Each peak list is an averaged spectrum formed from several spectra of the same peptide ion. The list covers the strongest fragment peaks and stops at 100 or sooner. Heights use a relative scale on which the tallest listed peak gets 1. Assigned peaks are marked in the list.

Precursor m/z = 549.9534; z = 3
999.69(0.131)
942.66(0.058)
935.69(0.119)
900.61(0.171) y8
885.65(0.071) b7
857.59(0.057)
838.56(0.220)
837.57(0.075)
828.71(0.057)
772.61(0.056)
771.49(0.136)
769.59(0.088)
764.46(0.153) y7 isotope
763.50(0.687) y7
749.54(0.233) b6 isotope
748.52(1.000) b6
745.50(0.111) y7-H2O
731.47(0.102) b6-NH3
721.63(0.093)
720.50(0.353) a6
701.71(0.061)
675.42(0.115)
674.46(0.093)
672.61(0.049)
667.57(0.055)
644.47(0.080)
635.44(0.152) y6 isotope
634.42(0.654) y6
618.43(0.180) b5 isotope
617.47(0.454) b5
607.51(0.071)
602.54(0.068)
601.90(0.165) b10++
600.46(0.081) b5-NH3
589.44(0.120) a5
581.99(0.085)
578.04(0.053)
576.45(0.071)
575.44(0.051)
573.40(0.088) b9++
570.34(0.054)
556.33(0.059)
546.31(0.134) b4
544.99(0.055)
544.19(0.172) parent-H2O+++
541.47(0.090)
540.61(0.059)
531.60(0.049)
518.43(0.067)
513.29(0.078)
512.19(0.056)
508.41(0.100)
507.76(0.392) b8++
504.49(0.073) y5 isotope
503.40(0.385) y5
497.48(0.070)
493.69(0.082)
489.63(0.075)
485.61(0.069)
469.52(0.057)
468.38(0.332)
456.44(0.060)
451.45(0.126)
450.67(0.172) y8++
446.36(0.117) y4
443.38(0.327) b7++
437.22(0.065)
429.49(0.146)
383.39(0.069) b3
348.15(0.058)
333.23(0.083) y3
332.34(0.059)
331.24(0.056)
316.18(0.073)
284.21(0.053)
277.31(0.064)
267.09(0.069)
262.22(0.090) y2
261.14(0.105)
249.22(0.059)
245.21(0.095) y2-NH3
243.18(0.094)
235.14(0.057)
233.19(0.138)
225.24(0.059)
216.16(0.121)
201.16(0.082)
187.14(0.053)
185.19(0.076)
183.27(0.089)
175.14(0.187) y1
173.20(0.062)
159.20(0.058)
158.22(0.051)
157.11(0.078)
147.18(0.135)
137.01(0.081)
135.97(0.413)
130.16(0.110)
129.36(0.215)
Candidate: RILYAMHEMGLASR
Match confidence: confident
Mods: none; Explained intensity: 53%; Backbone bonds with an ion: 11 of 13; Stretches of unproven order: R1-L3

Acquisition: Sample source (organism): Zea mays. Acquired with HCD fragmentation. Fragment tolerance: 0.5 m/z.